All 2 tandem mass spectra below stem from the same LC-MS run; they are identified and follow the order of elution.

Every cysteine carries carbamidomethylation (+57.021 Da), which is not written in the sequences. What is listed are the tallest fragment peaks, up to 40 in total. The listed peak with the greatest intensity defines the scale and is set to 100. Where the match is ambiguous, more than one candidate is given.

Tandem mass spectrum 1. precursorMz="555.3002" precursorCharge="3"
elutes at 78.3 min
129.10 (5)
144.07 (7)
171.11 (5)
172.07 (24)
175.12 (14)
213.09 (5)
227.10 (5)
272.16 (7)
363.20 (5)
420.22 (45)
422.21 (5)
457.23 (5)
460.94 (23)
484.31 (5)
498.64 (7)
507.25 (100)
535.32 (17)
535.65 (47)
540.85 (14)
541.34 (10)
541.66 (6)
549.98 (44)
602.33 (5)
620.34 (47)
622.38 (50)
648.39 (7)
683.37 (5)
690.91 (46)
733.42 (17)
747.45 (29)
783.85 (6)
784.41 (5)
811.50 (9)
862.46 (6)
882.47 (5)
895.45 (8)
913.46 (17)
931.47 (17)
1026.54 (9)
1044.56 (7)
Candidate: IGTLGSATTELLSGSTR
Estimated probability: 99%
Elemental formula: C69H122N20O27
Share of listed intensity explained: 44%
Bonds covered: 9 of 16
Protein's organism: Homo sapiens
Annotated peaks: 175.12 is y1 +R | 363.20 is y3 +ST | 420.22 is y4 +G | 507.25 is y5 +S | 620.34 is y6 +L | 733.42 is y7 +L | 862.46 is y8 +E | 171.11 is b2 +IG | 272.16 is b3 +T | 931.47 is b10 | 1044.56 is b11 +L | 602.33 is y6-H2O | 683.37 is b8-H2O | 913.46 is b10-H2O | 1026.54 is b11-H2O

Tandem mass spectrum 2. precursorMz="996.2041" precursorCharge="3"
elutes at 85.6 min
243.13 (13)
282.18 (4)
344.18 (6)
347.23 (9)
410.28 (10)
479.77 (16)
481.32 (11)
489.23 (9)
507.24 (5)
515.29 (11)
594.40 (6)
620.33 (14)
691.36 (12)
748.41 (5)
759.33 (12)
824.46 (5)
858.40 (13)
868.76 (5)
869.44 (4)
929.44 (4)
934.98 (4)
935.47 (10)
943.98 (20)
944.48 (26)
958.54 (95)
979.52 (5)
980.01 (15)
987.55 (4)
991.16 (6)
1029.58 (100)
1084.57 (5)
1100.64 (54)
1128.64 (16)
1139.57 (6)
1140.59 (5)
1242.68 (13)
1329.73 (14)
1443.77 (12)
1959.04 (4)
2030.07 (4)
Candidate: IETYIAKPALPGTSTNSNVAPLCQITVK
Estimated probability: 99%
Elemental formula: C132H220N34O42S
Share of listed intensity explained: 83%
Bonds covered: 16 of 27
Protein's organism: Homo sapiens
Annotated peaks: 347.23 is y3 +TVK | 748.41 is y6 +CQI | 958.54 is y8 +PL | 479.77 is y8²⁺ | 1029.58 is y9 +A | 515.29 is y9²⁺ | 1128.64 is y10 +V | 1242.68 is y11 +N | 1329.73 is y12 +S | 1443.77 is y13 +N | 943.98 is y18²⁺ | 1084.57 is y21²⁺ +PAL | 243.13 is b2 +IE | 344.18 is b3 +T | 507.24 is b4 +Y | 620.33 is b5 +I | 691.36 is b6 +A | 987.55 is b9 +KPA | 1100.64 is b10 +L | 979.52 is b19²⁺ | 934.98 is y18-H2O²⁺ | 935.47 is y18-NH3²⁺ | 489.23 is b4-H2O | 282.18 is PAL internal | 410.28 is IAKP internal | 944.48 is y18²⁺ iso1

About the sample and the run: Sampled organism(s): Homo sapiens. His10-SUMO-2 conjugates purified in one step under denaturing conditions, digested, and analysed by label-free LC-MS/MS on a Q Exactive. The protease here was trypsin. The experiment used HCD for fragmentation.